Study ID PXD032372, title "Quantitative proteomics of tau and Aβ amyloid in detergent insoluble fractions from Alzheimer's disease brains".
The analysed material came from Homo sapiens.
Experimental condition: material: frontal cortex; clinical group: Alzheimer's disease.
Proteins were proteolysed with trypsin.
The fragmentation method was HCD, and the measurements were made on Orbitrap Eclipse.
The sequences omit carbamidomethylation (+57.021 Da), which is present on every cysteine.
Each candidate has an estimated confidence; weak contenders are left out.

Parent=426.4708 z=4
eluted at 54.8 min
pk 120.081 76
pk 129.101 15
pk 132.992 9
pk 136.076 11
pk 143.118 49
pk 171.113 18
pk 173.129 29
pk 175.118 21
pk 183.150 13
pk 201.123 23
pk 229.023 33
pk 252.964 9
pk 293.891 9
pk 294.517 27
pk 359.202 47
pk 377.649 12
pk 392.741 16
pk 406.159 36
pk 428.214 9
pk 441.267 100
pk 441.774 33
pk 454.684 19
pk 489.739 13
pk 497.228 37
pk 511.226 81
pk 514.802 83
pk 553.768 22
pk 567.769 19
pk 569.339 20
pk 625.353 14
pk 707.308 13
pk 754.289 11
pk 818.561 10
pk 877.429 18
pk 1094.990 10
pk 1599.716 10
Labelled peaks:
175.12,y1
359.20,y3
569.34,y5
754.29,b7
377.65,b7^2
406.16,b8^2
454.68,b9^2
511.23,b10^2
567.77,b11^2
136.08,Imm-Y
Leading candidate: HDGYGSHGPLLPLPSR (prob. 90%)
Chemical formula: C76H115N23O22; Calculated mass: 1701.8587 Da; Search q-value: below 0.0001; Protein match: Heterogeneous nuclear ribonucleoprotein L-like (HNRNPLL, Q8WVV9); Neutral mass: 1701.854 Da